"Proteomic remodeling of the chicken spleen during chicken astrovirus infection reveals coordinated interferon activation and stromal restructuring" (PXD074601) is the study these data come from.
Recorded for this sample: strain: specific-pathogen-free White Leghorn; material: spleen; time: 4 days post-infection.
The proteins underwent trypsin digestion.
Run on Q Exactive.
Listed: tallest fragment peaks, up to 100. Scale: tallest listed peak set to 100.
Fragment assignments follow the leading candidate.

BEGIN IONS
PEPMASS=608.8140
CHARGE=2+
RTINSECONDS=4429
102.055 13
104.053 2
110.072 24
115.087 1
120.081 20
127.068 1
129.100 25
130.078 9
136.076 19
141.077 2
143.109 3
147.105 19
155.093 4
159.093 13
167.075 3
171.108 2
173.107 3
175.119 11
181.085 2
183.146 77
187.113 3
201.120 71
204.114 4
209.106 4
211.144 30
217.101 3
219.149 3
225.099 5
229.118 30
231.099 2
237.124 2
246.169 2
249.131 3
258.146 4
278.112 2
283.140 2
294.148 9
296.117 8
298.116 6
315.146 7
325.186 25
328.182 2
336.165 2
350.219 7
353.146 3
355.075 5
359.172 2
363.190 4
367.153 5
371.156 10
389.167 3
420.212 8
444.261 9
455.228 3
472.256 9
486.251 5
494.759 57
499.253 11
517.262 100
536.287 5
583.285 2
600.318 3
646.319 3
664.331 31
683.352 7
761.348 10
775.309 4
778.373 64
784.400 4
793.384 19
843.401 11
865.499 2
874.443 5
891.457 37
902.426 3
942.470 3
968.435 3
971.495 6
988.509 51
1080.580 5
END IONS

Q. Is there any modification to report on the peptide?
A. The answer is no.

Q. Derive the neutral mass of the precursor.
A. 1215.613 Da, i.e. (m/z − 1.00728) × 2.

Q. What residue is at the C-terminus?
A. It is lysine (K).

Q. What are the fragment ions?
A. 363.190 y3+ +SEK, 420.212 y4+ +G, 517.262 y5+ +P, 664.331 y6+ +F, 778.373 y7+ +N, 891.457 y8+ +L, 988.509 y9+ +P, 494.759 y9++, 229.118 b2+ +VE, 258.146 y2-H2O+, 499.253 y5-H2O+, 646.319 y6-H2O+, 761.348 y7-NH3+, 211.144 internal PL, 325.186 internal PLN, 359.172 internal NFP, 371.156 internal PGSE, 472.256 internal PLNF, 102.055 imm. E, 120.081 imm. F

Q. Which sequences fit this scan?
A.
1. VEPLNFPGSEK, 99%

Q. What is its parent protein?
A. Beta-hexosaminidase (HEXB, F1NTQ2), residues 466 to 476.

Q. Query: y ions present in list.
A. y3, y4, y5, y6, y7, y8 and y9.